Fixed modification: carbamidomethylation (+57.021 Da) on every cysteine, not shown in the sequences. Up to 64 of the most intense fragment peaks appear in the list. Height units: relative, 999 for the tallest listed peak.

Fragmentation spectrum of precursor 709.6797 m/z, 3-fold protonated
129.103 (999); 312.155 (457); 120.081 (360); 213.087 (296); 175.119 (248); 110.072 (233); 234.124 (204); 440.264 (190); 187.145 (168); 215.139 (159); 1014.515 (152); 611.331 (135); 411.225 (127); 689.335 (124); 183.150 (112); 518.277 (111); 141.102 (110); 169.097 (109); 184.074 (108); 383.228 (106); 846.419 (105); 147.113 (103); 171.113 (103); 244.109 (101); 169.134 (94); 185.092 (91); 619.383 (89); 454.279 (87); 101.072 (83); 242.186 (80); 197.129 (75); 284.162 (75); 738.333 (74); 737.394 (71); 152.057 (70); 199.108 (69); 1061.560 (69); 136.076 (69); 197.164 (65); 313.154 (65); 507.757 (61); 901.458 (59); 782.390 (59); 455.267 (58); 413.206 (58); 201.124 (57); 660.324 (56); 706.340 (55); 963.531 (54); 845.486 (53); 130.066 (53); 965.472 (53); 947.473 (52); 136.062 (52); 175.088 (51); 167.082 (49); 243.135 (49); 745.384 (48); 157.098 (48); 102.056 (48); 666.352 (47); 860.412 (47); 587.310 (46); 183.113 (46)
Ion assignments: none
Ranking: not identified

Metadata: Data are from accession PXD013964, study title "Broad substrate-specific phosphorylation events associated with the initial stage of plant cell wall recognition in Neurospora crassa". Sampled organism(s): Neurospora crassa. The sample: strain: FGSC 2489; genotype: wild type; medium: Vogel's salts, pre-grown on 2% sucrose; treatment: no carbon; time: 1 hour; extract: IMAC phosphopeptide enrichment. Measured on Q Exactive.